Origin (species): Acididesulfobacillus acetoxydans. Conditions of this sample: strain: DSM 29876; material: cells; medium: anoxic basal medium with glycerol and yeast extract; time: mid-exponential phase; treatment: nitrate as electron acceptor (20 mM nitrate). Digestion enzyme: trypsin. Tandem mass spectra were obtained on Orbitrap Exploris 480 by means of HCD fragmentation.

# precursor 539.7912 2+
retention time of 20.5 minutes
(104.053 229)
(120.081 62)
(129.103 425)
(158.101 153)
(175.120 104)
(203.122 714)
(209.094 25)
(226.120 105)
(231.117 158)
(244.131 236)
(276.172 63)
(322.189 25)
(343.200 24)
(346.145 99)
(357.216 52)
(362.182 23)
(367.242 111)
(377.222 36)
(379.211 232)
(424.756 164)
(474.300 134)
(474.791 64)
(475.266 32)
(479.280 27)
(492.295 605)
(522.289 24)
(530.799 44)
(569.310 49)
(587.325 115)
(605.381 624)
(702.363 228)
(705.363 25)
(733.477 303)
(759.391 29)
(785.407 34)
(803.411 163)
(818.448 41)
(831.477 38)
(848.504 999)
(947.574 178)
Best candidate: FKTPADMLR, probability 0.90
Mods: none; Calculated monoisotopic mass: 1077.5641 Da; Precursor error: +3.5 ppm; Matched intensity: 14%; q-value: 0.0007; Protein: 2-oxoglutarate synthase subunit KorB (DEACI_2106, A0A8S0W836); Protein positions: 212-220; Species: Acididesulfobacillus acetoxydans; Precursor neutral mass: 1077.568 Da
Labelled peaks:
104.053 → imm(M)
120.081 → imm(F)
175.120 → y1
276.172 → b2
377.222 → b3
702.363 → y6
785.407 → y7-H2O
803.411 → y7
Looks chimeric with: MVDKIIGFR/2 at m/z 539.81, with b2 231.117, y2 322.189, b3 346.145, y3 379.211, y4 492.295, b5 587.325, y5 605.381, y6 733.477, y7 848.504, y8 947.574